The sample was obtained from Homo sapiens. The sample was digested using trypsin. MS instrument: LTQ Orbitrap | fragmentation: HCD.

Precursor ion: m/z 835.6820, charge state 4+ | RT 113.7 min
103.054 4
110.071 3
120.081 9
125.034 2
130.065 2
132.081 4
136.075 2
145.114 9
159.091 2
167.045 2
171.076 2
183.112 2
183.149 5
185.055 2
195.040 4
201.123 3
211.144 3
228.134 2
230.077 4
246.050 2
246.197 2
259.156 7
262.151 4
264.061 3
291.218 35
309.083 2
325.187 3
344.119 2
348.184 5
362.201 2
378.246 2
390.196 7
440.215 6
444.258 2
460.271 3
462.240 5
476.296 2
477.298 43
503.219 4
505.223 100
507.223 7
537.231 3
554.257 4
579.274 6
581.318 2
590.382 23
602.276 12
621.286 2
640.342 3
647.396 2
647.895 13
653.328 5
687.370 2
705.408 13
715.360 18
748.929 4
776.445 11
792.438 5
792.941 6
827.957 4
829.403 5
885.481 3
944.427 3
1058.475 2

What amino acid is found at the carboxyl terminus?
Lysine, K.

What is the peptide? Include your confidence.
[+144.1021]-NMDPLNDNVTSLLNASSDK[+144.1021]FVADLWK[+144.1021]
Certainty: confident, 99%
Alternatives: none in contention

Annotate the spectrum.
- Imm-F, 120.081
- Imm-W, 159.091
- int. VT-18, 183.112
- int. PL-28, 183.149
- int. VT, 201.123
- int. PL, 211.144
- int. LN, 228.134
- int. ND, 230.077
- b1, 259.156
- y1, 291.218
- int. PLN, 325.187
- int. NDN, 344.119
- a2, 362.201
- b2, 390.196
- int. DPLN, 440.215
- y2-17, 460.271
- y2, 477.298
- b3, 505.223
- int. PLNDN, 554.257
- y3, 590.382
- b4, 602.276
- y8^2, 647.895
- int. PLNDNV, 653.328
- a5, 687.370
- y4, 705.408
- b5, 715.360
- y10^2, 748.929
- y5, 776.445
- y11^2, 792.438
- y11^2 isotope, 792.941
- y12^2, 827.957
- b6, 829.403
- b7, 944.427
- b8, 1058.475

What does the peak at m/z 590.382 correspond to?
The peak at m/z 590.382 belongs to y3, i.e. the last 3 residues (LWK), charge 1+.

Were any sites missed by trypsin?
It contains 1, located after K19.